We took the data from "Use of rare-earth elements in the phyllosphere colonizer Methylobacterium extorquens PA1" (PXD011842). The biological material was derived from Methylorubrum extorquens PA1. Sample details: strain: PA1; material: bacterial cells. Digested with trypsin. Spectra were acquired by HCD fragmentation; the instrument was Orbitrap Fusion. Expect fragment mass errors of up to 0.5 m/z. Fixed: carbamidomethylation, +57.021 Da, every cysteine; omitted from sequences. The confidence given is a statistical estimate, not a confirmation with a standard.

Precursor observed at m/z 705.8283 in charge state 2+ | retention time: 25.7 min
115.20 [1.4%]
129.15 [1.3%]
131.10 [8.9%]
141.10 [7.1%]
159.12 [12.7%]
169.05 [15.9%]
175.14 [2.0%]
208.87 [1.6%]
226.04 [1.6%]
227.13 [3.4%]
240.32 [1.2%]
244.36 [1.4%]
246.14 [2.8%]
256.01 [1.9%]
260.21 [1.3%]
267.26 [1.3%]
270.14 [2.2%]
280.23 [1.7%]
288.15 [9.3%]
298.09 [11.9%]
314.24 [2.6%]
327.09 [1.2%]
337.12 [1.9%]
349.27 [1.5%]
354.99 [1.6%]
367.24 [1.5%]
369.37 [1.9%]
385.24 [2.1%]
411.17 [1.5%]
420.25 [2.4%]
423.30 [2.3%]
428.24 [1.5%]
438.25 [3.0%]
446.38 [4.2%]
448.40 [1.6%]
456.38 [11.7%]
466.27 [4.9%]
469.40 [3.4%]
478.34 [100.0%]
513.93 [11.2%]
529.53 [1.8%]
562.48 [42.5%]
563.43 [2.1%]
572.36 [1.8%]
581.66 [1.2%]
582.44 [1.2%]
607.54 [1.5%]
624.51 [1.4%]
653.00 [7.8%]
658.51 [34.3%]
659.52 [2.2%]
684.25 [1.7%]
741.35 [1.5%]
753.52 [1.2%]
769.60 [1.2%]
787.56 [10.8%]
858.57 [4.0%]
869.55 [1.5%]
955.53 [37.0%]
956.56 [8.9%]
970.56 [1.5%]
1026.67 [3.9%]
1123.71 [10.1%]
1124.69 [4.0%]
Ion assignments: y(1) +R = 175.14 | y(4) +AEA = 446.38 | y(6) +PD = 658.51 | y(7) +E = 787.56 | y(8) +A = 858.57 | y(9) +P = 955.53 | y(9)²⁺ = 478.34 | y(10) +A = 1026.67 | y(10)²⁺ = 513.93 | y(11) +P = 1123.71 | y(11)²⁺ = 562.48 | b(2) +SA = 159.12 | b(3) +E = 288.15 | b(4) +P = 385.24 | b(5) +A = 456.38 | b(8) +PAE = 753.52 | y(9)-H2O²⁺ = 469.40 | b(2)-H2O = 141.10 | b(3)-H2O = 270.14 | b(5)-H2O = 438.25 | a(2) = 131.10 | y(6) iso1 = 659.52 | y(9) iso1 = 956.56 | y(11) iso1 = 1124.69
Candidate: SAEPAPAEPDAEAR
Estimated confidence: 99%
Other possibilities: none
Chemical formula: C58H91N17O24
Calculated monoisotopic mass: 1409.6423 Da
Share of listed intensity explained: 77%
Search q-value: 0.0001
From protein: ATPase (KEC54_03560, A0AAX3WGT6)
Taxon: Methylorubrum extorquens
Stretches of unproven order: S1-A2, P9-D10, A11-A13